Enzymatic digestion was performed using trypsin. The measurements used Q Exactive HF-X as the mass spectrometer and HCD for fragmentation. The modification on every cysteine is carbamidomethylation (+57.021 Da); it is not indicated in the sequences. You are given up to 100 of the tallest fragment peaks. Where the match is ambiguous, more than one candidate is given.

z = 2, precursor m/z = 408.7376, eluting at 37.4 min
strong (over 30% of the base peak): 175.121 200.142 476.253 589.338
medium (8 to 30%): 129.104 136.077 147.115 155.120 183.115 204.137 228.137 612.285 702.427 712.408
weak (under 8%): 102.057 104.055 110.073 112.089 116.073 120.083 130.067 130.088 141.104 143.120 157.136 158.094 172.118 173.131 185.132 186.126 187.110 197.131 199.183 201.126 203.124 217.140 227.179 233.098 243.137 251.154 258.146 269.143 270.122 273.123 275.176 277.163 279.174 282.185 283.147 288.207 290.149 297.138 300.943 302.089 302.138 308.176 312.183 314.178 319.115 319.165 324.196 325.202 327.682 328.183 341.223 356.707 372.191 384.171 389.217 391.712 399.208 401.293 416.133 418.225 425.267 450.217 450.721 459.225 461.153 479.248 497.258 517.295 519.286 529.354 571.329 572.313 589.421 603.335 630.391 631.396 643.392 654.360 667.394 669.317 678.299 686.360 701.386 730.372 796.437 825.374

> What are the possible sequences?
NILSVDR
Confidence: firm
Runners-up: none in contention

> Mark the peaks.
y1 (175.121) | y2 (290.149) | y3 (389.217) | y4 (476.253) | y5 (589.338) | y6 (702.427) | b2 (228.137) | b3 (341.223) | y1-17 (158.094) | y2-17 (273.123) | y3-17 (372.191) | y4-17 (459.225) | y5-18 (571.329) | y5-17 (572.313) | b3-17 (324.196) | a2 (200.142) | LS-28 internal (173.131) | LS-18 internal (183.115) | SV internal (187.110) | IL-28 internal (199.183) | LS internal (201.126) | IL internal (227.179) | SVD internal (302.138) | imm. R-17 (112.089)

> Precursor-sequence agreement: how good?
The m/z should be 408.7323 in theory, so the error is +12.9 ppm.

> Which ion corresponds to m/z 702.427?
m/z 702.427: y6, the last 6 residues (ILSVDR), charge 1+.

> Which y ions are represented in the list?
y1, y2, y3, y4, y5 and y6.